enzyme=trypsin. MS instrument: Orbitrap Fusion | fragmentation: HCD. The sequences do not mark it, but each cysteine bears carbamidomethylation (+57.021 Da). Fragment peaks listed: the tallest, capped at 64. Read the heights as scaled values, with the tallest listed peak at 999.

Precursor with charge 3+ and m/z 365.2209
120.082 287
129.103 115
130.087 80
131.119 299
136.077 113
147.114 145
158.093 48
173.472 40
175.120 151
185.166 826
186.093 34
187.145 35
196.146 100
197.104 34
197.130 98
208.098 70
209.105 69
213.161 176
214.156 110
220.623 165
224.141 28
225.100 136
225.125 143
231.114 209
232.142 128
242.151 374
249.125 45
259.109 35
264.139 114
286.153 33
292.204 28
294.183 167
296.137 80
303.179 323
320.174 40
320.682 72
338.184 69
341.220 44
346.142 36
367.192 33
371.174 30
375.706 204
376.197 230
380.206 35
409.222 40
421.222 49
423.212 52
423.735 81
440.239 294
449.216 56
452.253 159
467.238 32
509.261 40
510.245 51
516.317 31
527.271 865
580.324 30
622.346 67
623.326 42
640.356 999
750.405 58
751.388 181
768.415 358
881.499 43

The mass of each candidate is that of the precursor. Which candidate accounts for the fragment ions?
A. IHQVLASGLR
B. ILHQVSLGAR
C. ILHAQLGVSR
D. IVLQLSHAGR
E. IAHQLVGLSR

D. The b and y ion matches total 1 for A, 2 for B, 1 for C, 12 for D and 1 for E.

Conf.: almost certain
Assigned peaks: y1 +R (175.120), y2 +G (232.142), y3 +A (303.179), y4 +H (440.239), y4^2 (220.623), y5 +S (527.271), y5^2 (264.139), y6 +L (640.356), y6^2 (320.682), y7 +Q (768.415), y8 +L (881.499), b2 +IV (213.161), y1-17 (158.093), y3-17 (286.153), y4-17 (423.212), y5-18 (509.261), y5-17 (510.245), y6-18 (622.346), y6-17 (623.326), y7-18 (750.405), y7-17 (751.388), y7-18^2 (375.706), y7-17^2 (376.197), a2 (185.166), int SH-28 (197.104), int HA (209.105), int LQ-28 (214.156), int SH (225.100), int LQ (242.151), int SHA (296.137), int LSH-18 (320.174), int LSH (338.184), int VLQ (341.220), int LSHA (409.222)